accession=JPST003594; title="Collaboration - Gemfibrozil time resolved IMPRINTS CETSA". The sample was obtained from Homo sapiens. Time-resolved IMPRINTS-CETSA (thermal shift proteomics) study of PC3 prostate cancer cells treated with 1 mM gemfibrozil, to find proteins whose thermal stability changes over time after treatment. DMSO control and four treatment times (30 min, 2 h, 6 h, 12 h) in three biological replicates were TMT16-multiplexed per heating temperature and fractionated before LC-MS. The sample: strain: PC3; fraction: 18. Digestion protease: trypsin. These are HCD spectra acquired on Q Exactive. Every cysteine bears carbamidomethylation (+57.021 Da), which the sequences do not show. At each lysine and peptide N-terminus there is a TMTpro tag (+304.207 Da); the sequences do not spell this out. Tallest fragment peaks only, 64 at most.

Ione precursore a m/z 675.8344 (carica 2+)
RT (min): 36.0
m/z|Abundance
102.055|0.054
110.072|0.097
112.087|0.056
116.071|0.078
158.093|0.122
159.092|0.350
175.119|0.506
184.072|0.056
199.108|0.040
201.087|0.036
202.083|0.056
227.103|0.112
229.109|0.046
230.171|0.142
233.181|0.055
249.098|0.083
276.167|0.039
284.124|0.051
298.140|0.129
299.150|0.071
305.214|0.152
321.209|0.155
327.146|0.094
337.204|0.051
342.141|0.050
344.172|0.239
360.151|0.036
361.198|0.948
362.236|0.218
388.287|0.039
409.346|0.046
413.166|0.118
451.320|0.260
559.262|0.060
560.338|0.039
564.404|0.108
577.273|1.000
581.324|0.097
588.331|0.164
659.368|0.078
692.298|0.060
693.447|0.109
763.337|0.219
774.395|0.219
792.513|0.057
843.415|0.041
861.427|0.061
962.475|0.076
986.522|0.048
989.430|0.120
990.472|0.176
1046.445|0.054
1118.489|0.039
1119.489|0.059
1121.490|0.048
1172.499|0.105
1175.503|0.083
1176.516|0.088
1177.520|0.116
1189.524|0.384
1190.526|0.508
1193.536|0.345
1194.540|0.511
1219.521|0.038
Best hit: GPEADSEWR (confidence 0.99)
PTMs: only the fixed ones
Chemical formula: C52[13C]7H88N14[15N]2O20
Theoretical neutral mass: 1349.6536 Da
Precursor mass error: +0.5 ppm
Matched intensity: 56%
Protein: Eukaryotic translation initiation factor 3 subunit A (EIF3A, Q14152)
Protein's organism: Homo sapiens
Observed mass: 1349.654 Da
Order taken from the database: P2-E3
Peak annotations:
mz,ion
102.055,imm(E)
112.087,imm(R-NH3)
158.093,y1-NH3
159.092,imm(W)
175.119,y1
199.108,int(PE-CO)
201.087,int(EA)
227.103,int(PE)
298.140,int(PEA)
305.214,intact tag
344.172,y2-NH3
361.198,y2
362.236,b1
413.166,int(PEAD)
559.262,y4-H2O
560.338,a3
577.273,y4
588.331,b3
659.368,b4
692.298,y5
763.337,y6
774.395,b5
843.415,b6-H2O
861.427,b6
962.475,a7
989.430,y8
990.472,b7